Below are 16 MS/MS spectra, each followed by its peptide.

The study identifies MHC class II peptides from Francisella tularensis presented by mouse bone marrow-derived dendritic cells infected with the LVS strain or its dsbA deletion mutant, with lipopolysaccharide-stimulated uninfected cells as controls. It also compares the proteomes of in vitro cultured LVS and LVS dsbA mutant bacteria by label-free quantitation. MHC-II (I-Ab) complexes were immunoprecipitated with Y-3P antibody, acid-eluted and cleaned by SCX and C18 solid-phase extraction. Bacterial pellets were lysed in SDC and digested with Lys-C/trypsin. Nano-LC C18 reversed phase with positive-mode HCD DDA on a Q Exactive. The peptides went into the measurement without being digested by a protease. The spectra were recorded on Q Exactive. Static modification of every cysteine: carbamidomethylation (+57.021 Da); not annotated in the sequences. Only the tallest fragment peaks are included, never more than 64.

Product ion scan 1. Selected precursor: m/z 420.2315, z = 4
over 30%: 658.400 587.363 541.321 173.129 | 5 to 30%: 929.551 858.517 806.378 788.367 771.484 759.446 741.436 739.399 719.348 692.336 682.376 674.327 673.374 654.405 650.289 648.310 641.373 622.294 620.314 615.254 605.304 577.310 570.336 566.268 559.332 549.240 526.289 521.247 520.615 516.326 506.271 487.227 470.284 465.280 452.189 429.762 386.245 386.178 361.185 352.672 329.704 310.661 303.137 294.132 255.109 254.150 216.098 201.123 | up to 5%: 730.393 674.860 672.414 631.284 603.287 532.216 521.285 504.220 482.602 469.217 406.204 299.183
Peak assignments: 516.326: y4 | 587.363: y5 +A | 658.400: y6 +A | 329.704: y6++ | 771.484: y7 +L | 386.245: y7++ | 858.517: y8 +S | 429.762: y8++ | 929.551: y9 +A | 465.280: y9++ | 526.289: y14+++ | 216.098: b2 +TN | 487.227: b4 +DR | 650.289: b5 +Y | 570.336: y5-NH3 | 641.373: y6-NH3 | 469.217: b4-H2O | 622.294: a5 | 173.129: SL-CO internal | 201.123: SL internal | 299.183: AAR internal | 386.178: NDR internal | 470.284: ARNK internal | 549.240: NDRY internal
Peptide call: TNDRYVASLAARNKV [99%]
Modified residues: none; Calculated monoisotopic mass: 1676.8958 Da; Protein's organism: Mus musculus; Measured neutral mass: 1676.897 Da

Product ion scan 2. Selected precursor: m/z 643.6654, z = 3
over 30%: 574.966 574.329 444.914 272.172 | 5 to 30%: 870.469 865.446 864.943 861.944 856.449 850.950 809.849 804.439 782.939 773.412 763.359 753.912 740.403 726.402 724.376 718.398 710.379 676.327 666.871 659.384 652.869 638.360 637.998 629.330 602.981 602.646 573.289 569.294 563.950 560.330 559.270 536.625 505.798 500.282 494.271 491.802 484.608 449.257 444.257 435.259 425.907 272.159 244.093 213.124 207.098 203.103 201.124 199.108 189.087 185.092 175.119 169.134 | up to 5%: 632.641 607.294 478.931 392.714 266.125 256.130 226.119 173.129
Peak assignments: 207.098: y2 +TS | 573.289: y10++ | 392.714: b6++ | 449.257: b7++ +I | 505.798: b8++ +I | 574.329: b9++ +H | 638.360: b10++ +Q | 666.871: b11++ +G | 740.403: b12++ +F | 804.439: b13++ +Q | 861.944: b14++ +D | 189.087: y2-H2O
Peptide call: RRYNPPIIHQGFQDTS [99%]
Modified residues: none; Calculated monoisotopic mass: 1927.9653 Da; Protein's organism: Mus musculus; Measured neutral mass: 1927.974 Da

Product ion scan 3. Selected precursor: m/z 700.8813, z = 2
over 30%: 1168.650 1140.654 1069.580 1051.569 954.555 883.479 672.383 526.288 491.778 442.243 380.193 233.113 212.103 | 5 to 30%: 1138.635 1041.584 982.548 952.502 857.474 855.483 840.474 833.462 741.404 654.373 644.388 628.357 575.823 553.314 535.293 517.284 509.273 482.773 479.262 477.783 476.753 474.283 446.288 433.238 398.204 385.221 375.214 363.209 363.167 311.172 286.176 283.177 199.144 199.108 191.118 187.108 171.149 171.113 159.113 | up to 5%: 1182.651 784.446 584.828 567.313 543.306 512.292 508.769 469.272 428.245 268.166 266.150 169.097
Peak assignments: 233.113: y2 +VD | 1182.651: y11 | 375.214: b3 +AFR | 474.283: b4 +V | 672.383: b6 +PT | 385.221: b7++ +P | 883.479: b8 +N | 442.243: b8++ | 982.548: b9 +V | 491.778: b9++ | 1069.580: b10 +S | 535.293: b10++ | 1168.650: b11 +V | 584.828: b11++ | 654.373: b6-H2O | 433.238: b8-H2O++ | 482.773: b9-H2O++ | 1051.569: b10-H2O | 526.288: b10-H2O++ | 575.823: b11-H2O++ | 191.118: a2 | 446.288: a4 | 644.388: a6 | 855.483: a8 | 954.555: a9 | 1041.584: a10 | 1140.654: a11 | 159.113: VS-CO internal | 169.097: VS-H2O internal | 171.113: PT-CO internal | 171.149: VV-CO internal | 187.108: VS internal | 199.108: PT internal | 199.144: VV internal | 212.103: PN internal | 268.166: VSV-H2O internal | 286.176: VSV internal | 311.172: PNV internal | 398.204: PNVS internal | 509.273: PTPNV internal
Peptide call: AFRVPTPNVSVVD [99%]
Modified residues: none; Calculated monoisotopic mass: 1399.7460 Da; Measured neutral mass: 1399.748 Da

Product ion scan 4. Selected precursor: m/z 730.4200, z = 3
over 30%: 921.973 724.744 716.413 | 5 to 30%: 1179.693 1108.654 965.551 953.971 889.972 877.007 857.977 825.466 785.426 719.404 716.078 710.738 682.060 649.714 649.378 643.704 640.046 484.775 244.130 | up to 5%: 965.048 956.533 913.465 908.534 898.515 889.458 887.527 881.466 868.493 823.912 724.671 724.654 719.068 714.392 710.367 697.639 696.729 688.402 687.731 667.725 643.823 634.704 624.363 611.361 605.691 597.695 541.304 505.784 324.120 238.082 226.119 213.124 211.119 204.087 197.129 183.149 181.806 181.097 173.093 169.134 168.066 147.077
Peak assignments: 147.077: y1 +Q | 244.130: y2 +P | 714.392: y6 | 785.426: y7 +A | 898.515: y8 +I | 1108.654: y10 +PI | 1179.693: y11 +A | 505.784: b8++ | 541.304: b9++ +A | 226.119: y2-H2O | 965.048: b17-NH3++ | 724.744: parent-NH3+++
Peptide call: (-17.03)-QVARYRPRAPIIAVTRNPQ [90%]
Modified residues: cyclisation to pyroglutamate on the N-terminus; Calculated monoisotopic mass: 2188.2341 Da; Protein's organism: Mus musculus; Measured neutral mass: 2188.238 Da

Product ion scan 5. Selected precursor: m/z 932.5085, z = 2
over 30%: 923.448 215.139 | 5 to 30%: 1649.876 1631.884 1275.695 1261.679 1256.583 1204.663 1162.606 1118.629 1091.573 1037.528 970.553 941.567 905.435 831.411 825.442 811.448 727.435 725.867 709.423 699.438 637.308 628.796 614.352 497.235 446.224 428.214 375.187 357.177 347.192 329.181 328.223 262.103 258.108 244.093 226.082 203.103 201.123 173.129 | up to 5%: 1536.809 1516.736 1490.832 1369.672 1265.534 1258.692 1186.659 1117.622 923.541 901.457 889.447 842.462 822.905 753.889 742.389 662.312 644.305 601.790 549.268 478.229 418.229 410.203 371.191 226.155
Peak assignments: 215.139: y2 +PV | 328.223: y3 +L | 941.567: y9 | 262.103: b3 +SSS | 375.187: b4 +I | 446.224: b5 +A | 923.448: b9 | 1261.679: b12 +PKI | 1649.876: b16 | 825.442: b16++ | 244.093: b3-H2O | 357.177: b4-H2O | 428.214: b5-H2O | 662.312: b7-H2O | 905.435: b9-H2O | 347.192: a4 | 418.229: a5 | 173.129: SI-CO internal | 201.123: SI internal | 226.155: PK internal | 478.229: SFKD internal | 614.352: PKISTS internal
Peptide call: SSSIASFKDPKISTSLPV [90%]
Modified residues: none; Calculated monoisotopic mass: 1862.9989 Da; Protein's organism: Mus musculus; Measured neutral mass: 1863.002 Da

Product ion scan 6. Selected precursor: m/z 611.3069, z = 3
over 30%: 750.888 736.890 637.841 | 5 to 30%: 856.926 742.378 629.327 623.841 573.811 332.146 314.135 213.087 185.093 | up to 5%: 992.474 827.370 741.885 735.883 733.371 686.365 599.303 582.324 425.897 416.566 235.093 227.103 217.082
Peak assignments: 235.093: y2 +DT | 332.146: y3 +P | 185.093: b2 +SP | 573.811: b11++ | 637.841: b12++ +Q | 686.365: b13++ +P | 750.888: b14++ +E | 856.926: b16++ +PD | 217.082: y2-H2O | 314.135: y3-H2O | 629.327: b12-NH3++ | 741.885: b14-H2O++ | 742.378: b14-NH3++ | 213.087: PD internal | 227.103: PE internal
Peptide call: SPSLRHRGPSAQPEPDT [90%]
Modified residues: none; Calculated monoisotopic mass: 1830.8973 Da; Protein's organism: Mus musculus; Measured neutral mass: 1830.899 Da

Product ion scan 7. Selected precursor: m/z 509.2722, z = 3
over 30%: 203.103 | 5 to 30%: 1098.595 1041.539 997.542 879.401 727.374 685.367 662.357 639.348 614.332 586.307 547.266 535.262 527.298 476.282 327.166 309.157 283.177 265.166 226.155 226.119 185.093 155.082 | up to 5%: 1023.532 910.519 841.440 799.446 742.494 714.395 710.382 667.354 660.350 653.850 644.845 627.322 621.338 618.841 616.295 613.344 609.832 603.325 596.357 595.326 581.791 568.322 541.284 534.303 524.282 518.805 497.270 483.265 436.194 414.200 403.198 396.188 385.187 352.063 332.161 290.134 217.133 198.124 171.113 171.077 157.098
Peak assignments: 203.103: y2 +PS | 290.134: y3 +S | 616.295: y6 +PQT | 841.440: y8 +PK | 155.082: b2 +GP | 283.177: b3 +K | 527.298: b5 +PF | 614.332: b6 +S | 685.367: b7 +A | 910.519: b9 +PK | 568.322: b11++ +PQ | 618.841: b12++ +T | 662.357: b13++ +S | 185.093: y2-H2O | 265.166: b3-H2O | 667.354: b7-H2O | 609.832: b12-H2O++ | 653.850: b13-NH3++ | 198.124: PQ-CO internal | 226.119: PQ internal | 226.155: PK internal | 309.157: PQT-H2O internal | 327.166: PQT internal | 332.161: PFS internal | 403.198: PFSA internal | 414.200: PQTS internal | 639.348: PKPQTS internal
Peptide call: GPKPFSAPKPQTSPS [99%]
Modified residues: none; Calculated monoisotopic mass: 1524.7936 Da; Protein's organism: Mus musculus; Measured neutral mass: 1524.795 Da

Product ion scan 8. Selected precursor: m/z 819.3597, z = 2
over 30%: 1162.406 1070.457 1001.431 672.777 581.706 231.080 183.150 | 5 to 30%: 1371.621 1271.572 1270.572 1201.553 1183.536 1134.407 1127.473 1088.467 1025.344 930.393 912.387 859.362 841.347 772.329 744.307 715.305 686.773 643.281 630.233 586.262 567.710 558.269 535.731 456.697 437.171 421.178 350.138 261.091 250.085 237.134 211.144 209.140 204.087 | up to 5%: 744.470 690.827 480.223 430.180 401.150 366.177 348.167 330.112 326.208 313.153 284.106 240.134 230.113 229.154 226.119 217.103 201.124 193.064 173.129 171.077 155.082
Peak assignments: 237.134: b2 +HV | 366.177: b3 +E | 586.262: b5 +GY | 715.305: b6 +E | 772.329: b7 +G | 859.362: b8 +S | 430.180: b8++ | 930.393: b9 +A | 1001.431: b10 +A | 1088.467: b11 +S | 1201.553: b12 +I | 348.167: b3-H2O | 841.347: b8-H2O | 421.178: b8-H2O++ | 912.387: b9-H2O | 456.697: b9-H2O++ | 1070.457: b11-H2O | 535.731: b11-H2O++ | 1183.536: b12-H2O | 1270.572: b13-H2O | 1371.621: b14-H2O | 209.140: a2 | 558.269: a5 | 230.113: SAA internal
Peptide call: HVEGYEGSAASISTCA-(-0.98) [90%]
Modified residues: amidation on the C-terminus; Calculated monoisotopic mass: 1636.7151 Da; Protein's organism: Mus musculus; Measured neutral mass: 1636.705 Da

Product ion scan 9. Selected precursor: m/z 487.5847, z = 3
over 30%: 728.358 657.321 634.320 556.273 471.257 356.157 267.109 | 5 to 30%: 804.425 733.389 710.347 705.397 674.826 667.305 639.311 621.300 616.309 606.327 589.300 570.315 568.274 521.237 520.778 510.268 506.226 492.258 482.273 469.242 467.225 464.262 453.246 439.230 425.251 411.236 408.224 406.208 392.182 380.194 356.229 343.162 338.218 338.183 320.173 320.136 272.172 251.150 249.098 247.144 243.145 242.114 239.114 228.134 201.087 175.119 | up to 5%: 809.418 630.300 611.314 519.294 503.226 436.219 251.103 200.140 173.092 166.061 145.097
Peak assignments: 356.157: y3 +HEA | 469.242: y4 +I | 556.273: y5 +S | 657.321: y6 +T | 728.358: y7 +A | 243.145: b2 +KN | 356.229: b3 +L | 471.257: b4 +D | 634.320: b5 +Y | 733.389: b6 +V | 804.425: b7 +A | 201.087: y2-H2O | 639.311: y6-H2O | 710.347: y7-H2O | 809.418: y8-H2O | 338.218: b3-H2O | 616.309: b5-H2O | 606.327: a5 | 705.397: a6 | 145.097: AT-CO internal | 173.092: AT internal | 200.140: NL-CO internal | 228.134: NL internal | 239.114: HE-CO internal | 249.098: HE-H2O internal | 251.150: IH internal | 267.109: HE internal | 320.173: SIH-H2O internal | 338.183: SIH internal | 343.162: NLD internal | 380.194: IHE internal | 392.182: LDY internal | 439.230: TSIH internal | 467.225: SIHE internal | 506.226: NLDY internal
Peptide call: KNLDYVATSIHEA [99%]
Modified residues: none; Calculated monoisotopic mass: 1459.7307 Da; Protein's organism: Mus musculus; Measured neutral mass: 1459.732 Da

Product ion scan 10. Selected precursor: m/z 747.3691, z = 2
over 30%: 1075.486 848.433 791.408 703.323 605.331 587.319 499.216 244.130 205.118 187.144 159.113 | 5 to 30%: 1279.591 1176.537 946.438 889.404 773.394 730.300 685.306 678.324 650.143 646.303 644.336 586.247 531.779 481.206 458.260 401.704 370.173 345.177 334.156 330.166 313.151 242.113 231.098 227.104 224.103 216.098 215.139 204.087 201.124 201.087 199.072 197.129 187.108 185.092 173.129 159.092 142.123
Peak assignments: 205.118: y2 +SV | 334.156: y3 +E | 646.303: y7 | 703.323: y8 +G | 889.404: y9 +W | 1279.591: y12 +DKF | 215.139: b2 +IT | 330.166: b3 +D | 458.260: b4 +K | 605.331: b5 +F | 791.408: b6 +W | 848.433: b7 +G | 187.108: y2-H2O | 685.306: y8-H2O | 197.129: b2-H2O | 587.319: b5-H2O | 773.394: b6-H2O | 187.144: a2 | 185.092: PS internal | 201.087: AE internal | 216.098: SGA internal | 224.103: GPS-H2O internal | 242.113: GPS internal | 244.130: DK internal | 313.151: PSGA internal | 345.177: TDK internal | 159.092: immonium W
Peptide call: ITDKFWGPSGAESV [99%]
Modified residues: none; Calculated monoisotopic mass: 1492.7198 Da; Protein's organism: Mus musculus; Measured neutral mass: 1492.724 Da

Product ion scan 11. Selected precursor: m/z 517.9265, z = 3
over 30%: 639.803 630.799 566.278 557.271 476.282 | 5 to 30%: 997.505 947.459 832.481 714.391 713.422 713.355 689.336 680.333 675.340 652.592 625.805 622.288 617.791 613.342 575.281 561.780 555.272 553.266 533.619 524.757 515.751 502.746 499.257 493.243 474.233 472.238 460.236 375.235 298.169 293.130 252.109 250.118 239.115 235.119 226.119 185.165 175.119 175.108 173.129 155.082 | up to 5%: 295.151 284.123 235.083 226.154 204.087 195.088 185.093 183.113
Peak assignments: 175.108: y2 +VG | 713.355: b7 | 947.459: b9 +PH | 474.233: b9++ | 524.757: b10++ +T | 575.281: b11++ +T | 639.803: b12++ +E | 689.336: b13++ +V | 675.340: y12-NH3++ | 515.751: b10-H2O++ | 566.278: b11-H2O++ | 630.799: b12-H2O++ | 680.333: b13-H2O++ | 185.093: SP internal | 195.088: GH internal | 235.119: PH internal | 239.115: HT internal
Peptide call: GAGHFRSPHTTEVVG [90%]
Modified residues: none; Calculated monoisotopic mass: 1550.7590 Da; Protein's organism: Mus musculus; Measured neutral mass: 1550.758 Da

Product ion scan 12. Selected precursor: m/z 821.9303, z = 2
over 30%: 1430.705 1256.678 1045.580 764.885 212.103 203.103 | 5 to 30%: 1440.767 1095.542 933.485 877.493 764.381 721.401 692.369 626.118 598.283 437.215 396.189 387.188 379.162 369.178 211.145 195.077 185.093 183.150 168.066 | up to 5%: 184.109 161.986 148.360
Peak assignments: 203.103: y2 +PS | 387.188: y4 +PS | 598.283: y6 +PN | 721.401: b9 | 877.493: b11 +VG | 1045.580: b13 +PA | 1256.678: b15 +PN | 1440.767: b17 +PS | 185.093: y2-H2O | 369.178: y4-H2O | 184.109: PN-CO internal | 212.103: PN internal | 396.189: PNPS internal
Peptide call: KPPAAAGGAVGPAPNPSPS [90%]
Modified residues: none; Calculated monoisotopic mass: 1641.8475 Da; Protein's organism: Mus musculus; Measured neutral mass: 1641.846 Da

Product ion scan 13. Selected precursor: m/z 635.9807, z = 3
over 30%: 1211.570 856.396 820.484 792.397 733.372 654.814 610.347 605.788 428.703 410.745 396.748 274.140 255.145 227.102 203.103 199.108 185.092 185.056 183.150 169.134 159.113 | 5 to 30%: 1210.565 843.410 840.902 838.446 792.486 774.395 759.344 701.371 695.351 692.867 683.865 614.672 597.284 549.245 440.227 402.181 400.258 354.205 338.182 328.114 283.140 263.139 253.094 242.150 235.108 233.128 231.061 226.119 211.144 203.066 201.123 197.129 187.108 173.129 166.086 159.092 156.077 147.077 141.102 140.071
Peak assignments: 255.145: y2 +HV | 402.181: y3 +M(+15.99) | 759.344: y7 | 856.396: y8 +P | 428.703: y8++ | 733.372: y13++ | 838.446: y15++ +PI | 231.061: b2 +DD | 328.114: b3 +P | 338.182: y3-CH4SO | 695.351: y7-CH4SO | 792.397: y8-CH4SO | 701.371: y13-CH4SO++ | 203.066: a2 | 610.347: PIWRG internal | 159.092: immonium W
Peptide call: DDPIWRGPLPSNGVM(+15.99)HV [90%]
Modified residues: oxidation on M15; Calculated monoisotopic mass: 1904.9203 Da; Protein's organism: Mus musculus; Measured neutral mass: 1904.920 Da

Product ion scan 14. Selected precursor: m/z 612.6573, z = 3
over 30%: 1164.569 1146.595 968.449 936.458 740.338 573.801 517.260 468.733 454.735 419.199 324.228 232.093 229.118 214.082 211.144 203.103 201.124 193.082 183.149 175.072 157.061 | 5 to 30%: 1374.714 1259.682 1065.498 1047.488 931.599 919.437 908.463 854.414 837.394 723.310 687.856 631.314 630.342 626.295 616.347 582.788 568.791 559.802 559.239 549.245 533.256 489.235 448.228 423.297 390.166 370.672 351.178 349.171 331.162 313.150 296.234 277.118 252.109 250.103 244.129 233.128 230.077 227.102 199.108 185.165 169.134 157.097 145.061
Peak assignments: 193.082: y2 +SS | 250.103: y3 +G | 349.171: y4 +V | 229.118: b2 +VE | 489.235: b4 +PY | 968.449: b8 | 1065.498: b9 +P | 533.256: b9++ | 1164.569: b10 +V | 582.788: b10++ | 631.314: b11++ +P | 1374.714: b12 +L | 687.856: b12++ | 175.072: y2-H2O | 232.093: y3-H2O | 331.162: y4-H2O | 1047.488: b9-H2O | 201.124: a2 | 244.129: VGS internal | 324.228: PLI internal | 351.178: VHN internal | 390.166: EPY internal | 423.297: VPLI internal | 448.228: VHNP internal | 626.295: PYEVH internal | 740.338: PYEVHN internal
Peptide call: VEPYEVHNPVPLIVGSS [99%]
Modified residues: none; Calculated monoisotopic mass: 1834.9465 Da; Measured neutral mass: 1834.950 Da

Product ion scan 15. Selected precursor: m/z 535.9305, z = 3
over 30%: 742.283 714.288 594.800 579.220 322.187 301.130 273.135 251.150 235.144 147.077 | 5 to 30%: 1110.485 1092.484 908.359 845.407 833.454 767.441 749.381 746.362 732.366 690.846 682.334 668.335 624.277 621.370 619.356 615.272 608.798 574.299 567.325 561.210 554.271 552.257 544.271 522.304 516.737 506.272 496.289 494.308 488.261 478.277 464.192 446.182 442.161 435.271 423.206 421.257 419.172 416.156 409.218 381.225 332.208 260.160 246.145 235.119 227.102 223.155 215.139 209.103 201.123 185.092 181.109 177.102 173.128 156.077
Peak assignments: 147.077: y1 +Q | 246.145: y2 +V | 496.289: y4 +HL | 567.325: y5 +A | 767.441: y7 +SI | 301.130: b2 +HY | 464.192: b3 +Y | 579.220: b4 +D | 742.283: b5 +Y | 1110.485: b9 | 624.277: b10++ +H | 478.277: y4-H2O | 446.182: b3-H2O | 561.210: b4-H2O | 908.359: b7-H2O | 1092.484: b9-H2O | 615.272: b10-H2O++ | 273.135: a2 | 714.288: a5 | 173.128: SI-CO internal | 181.109: AH-CO internal | 185.092: PS internal | 201.123: SI internal | 209.103: AH internal | 223.155: HL-CO internal | 251.150: HL internal | 322.187: IAH internal | 409.218: SIAH internal | 421.257: AHLV internal | 435.271: IAHL internal | 442.161: YYD internal | 506.272: PSIAH internal | 619.356: PSIAHL internal
Peptide call: HYYDYPSIAHLVQ [99%]
Modified residues: none; Calculated monoisotopic mass: 1604.7623 Da; Protein's organism: Mus musculus; Measured neutral mass: 1604.770 Da

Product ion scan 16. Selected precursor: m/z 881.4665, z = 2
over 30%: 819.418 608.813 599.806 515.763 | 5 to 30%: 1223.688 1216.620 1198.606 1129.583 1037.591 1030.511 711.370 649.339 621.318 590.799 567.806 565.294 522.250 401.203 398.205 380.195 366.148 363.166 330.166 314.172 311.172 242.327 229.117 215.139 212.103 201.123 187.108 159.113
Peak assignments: 366.148: b3 +M(+15.99)AF | 522.250: b4 +R | 621.318: b5 +V | 819.418: b7 +PT | 1030.511: b9 +PN | 515.763: b9++ | 1129.583: b10 +V | 565.294: b10++ | 1216.620: b11 +S | 608.813: b11++ | 215.139: y2-H2O | 330.166: y3-H2O | 1198.606: b11-H2O | 599.806: b11-H2O++ | 649.339: b12-H2O++ | 159.113: VS-CO internal | 187.108: VS internal | 201.123: DL-CO internal | 212.103: PN internal | 229.117: DL internal | 311.172: PNV internal | 314.172: VVD internal | 398.205: PNVS internal | 401.203: SVVD internal
Peptide call: M(+15.99)AFRVPTPNVSVVDLT [90%]
Modified residues: oxidation on M1; Calculated monoisotopic mass: 1760.9131 Da; Measured neutral mass: 1760.918 Da